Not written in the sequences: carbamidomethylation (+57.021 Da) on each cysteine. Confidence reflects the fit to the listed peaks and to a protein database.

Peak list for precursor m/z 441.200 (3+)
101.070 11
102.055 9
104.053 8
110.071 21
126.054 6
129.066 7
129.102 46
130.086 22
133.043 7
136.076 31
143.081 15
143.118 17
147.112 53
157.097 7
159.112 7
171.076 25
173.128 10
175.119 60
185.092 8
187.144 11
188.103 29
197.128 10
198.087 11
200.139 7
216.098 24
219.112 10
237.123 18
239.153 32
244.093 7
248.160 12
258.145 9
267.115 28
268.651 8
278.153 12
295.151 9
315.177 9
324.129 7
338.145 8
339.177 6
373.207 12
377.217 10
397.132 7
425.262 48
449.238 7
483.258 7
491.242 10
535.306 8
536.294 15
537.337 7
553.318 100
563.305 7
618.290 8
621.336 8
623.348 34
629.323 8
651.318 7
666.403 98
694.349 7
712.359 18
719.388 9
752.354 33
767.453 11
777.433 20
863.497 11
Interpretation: AEHFCSVNETK (fairly confident)
Molecular formula: C55H84N16O20S
Monoisotopic mass: 1320.5769 Da
Cleavages seen: 5 of 10
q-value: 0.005
From protein: Dynein regulatory complex protein 1 (g.11809, A0A1B6H2U9)
Protein positions: 384-394
Neutral mass: 1320.578 Da
Ions assigned: {"102.055": "imm(E)", "110.071": "imm(H)", "129.102": "y1-H2O", "130.086": "y1-NH3", "133.043": "imm(C(cam))", "147.112": "y1", "237.123": "y4-H2O 2+", "248.160": "y2", "338.145": "b3", "339.177": "y6 2+", "491.242": "y4"}
Further peaks fit a co-eluting peptide: NTLQLHR, 2+, precursor 441.25. Ions: y1 175.119, b2 216.098, y3 425.262, y4 553.318, y5 666.403, y6 767.453

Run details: Spermatostyles microdissected from seminal vesicles, sperm removed, solubilised in Laemmli buffer, separated by SDS-PAGE into 4 slices, in-gel trypsin digestion; nanoLC C18 90 min gradient on Orbitrap Fusion Lumos, data-dependent top-20 CID MS/MS. Sample conditions: organism: Cuerna striata; material: spermatostyles (pooled from several males); extract: SDS-PAGE gel slice, in-gel tryptic digest; fraction: gel slice 2. For digestion, trypsin was used. The mass spectrometer was Orbitrap Fusion Lumos.